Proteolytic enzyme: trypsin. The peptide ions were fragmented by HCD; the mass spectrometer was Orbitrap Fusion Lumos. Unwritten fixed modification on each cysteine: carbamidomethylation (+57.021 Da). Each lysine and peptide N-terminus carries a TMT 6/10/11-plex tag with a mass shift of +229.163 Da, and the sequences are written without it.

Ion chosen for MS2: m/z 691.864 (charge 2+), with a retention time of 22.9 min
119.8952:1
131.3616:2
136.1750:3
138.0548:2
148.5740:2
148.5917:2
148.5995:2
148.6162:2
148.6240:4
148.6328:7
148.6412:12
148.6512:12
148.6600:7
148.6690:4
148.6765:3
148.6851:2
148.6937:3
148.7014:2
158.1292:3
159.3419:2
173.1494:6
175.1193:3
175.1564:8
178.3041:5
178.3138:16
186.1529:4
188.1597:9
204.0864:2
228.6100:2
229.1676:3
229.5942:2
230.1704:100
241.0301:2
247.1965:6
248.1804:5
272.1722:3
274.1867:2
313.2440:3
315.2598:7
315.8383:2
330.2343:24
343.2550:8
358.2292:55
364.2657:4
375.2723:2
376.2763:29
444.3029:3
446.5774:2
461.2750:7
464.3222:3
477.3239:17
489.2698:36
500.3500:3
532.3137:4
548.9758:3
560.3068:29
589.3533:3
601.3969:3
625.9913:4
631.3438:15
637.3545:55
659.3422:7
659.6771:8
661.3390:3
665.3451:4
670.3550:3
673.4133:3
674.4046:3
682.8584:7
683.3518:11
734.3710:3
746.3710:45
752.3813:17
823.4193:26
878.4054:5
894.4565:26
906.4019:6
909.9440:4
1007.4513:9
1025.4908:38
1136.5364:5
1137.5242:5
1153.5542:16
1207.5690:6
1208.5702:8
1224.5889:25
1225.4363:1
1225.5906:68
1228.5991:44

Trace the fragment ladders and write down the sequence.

A precursor at m/z 691.864 with charge 2+ means a neutral mass of 1381.713 Da.

y series read C-terminus first; origin at water plus a proton (19.018):
y1 376.2763: +357.2585 = K(+229.16)
y2 477.3239: +101.0476 = T
y3 637.3545: +160.0306 = C(+57.02)
y4 752.3813: +115.0268 = D
y5 823.4193: +71.0380 = A
y6 894.4565: +71.0372 = A
y7 1025.4908: +131.0343 = M
From the last y ion up to MH+: 357.23 = Q with the terminal +229.16

Reading from the N-terminal end, the b series starts at a proton (1.007):
b1 358.2292: +357.2219 = Q with the terminal +229.16
b2 489.2698: +131.0406 = M
b3 560.3068: +71.0370 = A
b4 631.3438: +71.0370 = A
b5 746.3710: +115.0272 = D
b6 906.4019: +160.0309 = C(+57.02)
b7 1007.4513: +101.0494 = T
From the last b ion to the whole peptide (MH+ - H2O): 357.26 = K(+229.16)

For the matched peptide, QMAADCTK, the calculated mass is 1381.710 Da.

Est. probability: 99%
Peaks accounted for:
ion	m/z
whole tag	230.1704
y3	637.3545
b1	358.2292
b5	746.3710
y7	1025.4908
b2	489.2698
b3	560.3068
y1	376.2763
y6	894.4565
y5	823.4193
a1	330.2343
y4	752.3813
y2	477.3239
b4	631.3438
precursor-NH3^2	683.3518
b7	1007.4513
precursor-H2O^2	682.8584
a2	461.2750
b6	906.4019
a6	878.4054
a3	532.3137
y4-H2O	734.3710